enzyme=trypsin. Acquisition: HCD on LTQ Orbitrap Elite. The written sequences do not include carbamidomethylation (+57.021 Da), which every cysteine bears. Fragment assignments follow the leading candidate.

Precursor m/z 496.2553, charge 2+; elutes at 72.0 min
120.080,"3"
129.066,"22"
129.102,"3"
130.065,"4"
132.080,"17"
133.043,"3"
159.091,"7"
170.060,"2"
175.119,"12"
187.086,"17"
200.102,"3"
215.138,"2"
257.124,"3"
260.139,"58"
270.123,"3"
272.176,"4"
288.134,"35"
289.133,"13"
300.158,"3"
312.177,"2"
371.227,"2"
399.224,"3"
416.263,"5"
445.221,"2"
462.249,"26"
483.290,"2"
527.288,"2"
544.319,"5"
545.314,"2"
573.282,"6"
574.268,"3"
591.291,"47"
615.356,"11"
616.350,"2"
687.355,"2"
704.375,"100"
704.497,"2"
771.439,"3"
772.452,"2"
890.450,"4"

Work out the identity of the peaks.
175.119: y1 +R
462.249: y4 +GVM
591.291: y5 +E
704.375: y6 +I
890.450: y7 +W
288.134: b2 +TW
289.133: y2-NH3
445.221: y4-NH3
573.282: y5-H2O
574.268: y5-NH3
687.355: y6-NH3
270.123: b2-H2O
260.139: a2
399.224: int. IEGV
159.091: W immonium

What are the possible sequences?
TWIEGVMR, very high, 99%